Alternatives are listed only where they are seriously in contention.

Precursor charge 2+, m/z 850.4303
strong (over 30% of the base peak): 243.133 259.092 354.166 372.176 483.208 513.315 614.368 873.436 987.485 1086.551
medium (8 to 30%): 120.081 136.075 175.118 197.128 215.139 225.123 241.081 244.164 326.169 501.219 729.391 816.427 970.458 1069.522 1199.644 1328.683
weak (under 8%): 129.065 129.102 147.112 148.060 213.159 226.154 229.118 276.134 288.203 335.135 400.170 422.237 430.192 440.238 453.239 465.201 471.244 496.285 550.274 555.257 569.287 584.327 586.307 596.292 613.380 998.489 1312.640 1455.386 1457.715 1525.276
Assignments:
- y1 +R, 175.118
- y2 +I, 288.203
- y4 +PQ, 513.315
- y5 +T, 614.368
- y6 +D, 729.391
- y7 +S, 816.427
- y8 +G, 873.436
- y9 +N, 987.485
- y10 +V, 1086.551
- y11 +L, 1199.644
- y12 +E, 1328.683
- y13 +E, 1457.715
- b2 +EL, 243.133
- b3 +E, 372.176
- b4 +E, 501.219
- y4-NH3, 496.285
- y9-NH3, 970.458
- y10-NH3, 1069.522
- b2-H2O, 225.123
- b3-H2O, 354.166
- b4-H2O, 483.208
- b5-H2O, 596.292
- a2, 215.139
- int. LV, 213.159
- int. EE-H2O, 241.081
- int. EE, 259.092
- int. EELV, 471.244
Likeliest peptide: ELEELVNGSDTPQIR (prob. 99%)
Modified residues: none | Chemical formula: C71H118N20O28 | Calculated monoisotopic mass: 1698.8424 Da | Error: +2.1 ppm | Share of listed intensity explained: 84% | Bonds covered: 12 of 14 | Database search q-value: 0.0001 | Protein: Putative myosin heavy chain (TGGT1_208370, S7UJT6) | Protein positions: 519-533 | Organism: Toxoplasma gondii

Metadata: Taxonomy: Toxoplasma gondii GT1. The digesting enzyme was trypsin. The mass spectrometer was Q Exactive Plus.